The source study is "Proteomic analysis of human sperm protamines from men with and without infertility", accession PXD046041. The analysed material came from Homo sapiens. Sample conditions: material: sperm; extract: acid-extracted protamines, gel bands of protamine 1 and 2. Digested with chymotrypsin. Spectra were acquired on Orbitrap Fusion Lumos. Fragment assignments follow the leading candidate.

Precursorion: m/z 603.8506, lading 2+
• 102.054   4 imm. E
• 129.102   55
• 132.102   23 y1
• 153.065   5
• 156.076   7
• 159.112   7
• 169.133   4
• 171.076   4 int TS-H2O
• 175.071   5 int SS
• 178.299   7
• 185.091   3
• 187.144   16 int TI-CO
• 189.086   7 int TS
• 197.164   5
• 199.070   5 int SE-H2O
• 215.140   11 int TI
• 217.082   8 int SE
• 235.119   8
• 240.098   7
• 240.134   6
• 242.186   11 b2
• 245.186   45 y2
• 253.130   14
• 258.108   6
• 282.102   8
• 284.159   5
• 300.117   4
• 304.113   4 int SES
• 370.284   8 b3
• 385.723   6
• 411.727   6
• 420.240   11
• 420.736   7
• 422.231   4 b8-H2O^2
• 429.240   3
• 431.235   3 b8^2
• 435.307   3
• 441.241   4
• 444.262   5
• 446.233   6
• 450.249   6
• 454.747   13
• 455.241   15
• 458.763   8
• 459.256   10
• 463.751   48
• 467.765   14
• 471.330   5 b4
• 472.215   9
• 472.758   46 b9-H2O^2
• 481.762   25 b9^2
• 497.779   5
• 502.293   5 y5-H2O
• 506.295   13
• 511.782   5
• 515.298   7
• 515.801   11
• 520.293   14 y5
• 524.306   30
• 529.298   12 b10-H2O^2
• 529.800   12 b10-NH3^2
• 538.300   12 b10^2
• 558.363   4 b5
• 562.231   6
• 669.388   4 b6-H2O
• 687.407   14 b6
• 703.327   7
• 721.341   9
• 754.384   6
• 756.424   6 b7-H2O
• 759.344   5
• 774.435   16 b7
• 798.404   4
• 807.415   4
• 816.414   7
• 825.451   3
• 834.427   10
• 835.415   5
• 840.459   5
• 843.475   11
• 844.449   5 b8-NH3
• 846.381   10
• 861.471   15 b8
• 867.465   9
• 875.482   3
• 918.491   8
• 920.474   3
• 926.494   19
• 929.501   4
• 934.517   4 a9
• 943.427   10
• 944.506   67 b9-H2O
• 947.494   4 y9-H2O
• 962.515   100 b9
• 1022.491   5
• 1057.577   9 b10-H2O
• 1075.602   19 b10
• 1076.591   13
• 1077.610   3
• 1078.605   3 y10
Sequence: KLKTSESSTIL
ID confidence: 99%
Modified residues: none; Chemical formula: C52H95N13O19; Monoisotopic mass: 1205.6867 Da; Matched intensity: 50%; Observed mass: 1205.687 Da; Termini: one end was not made by the enzyme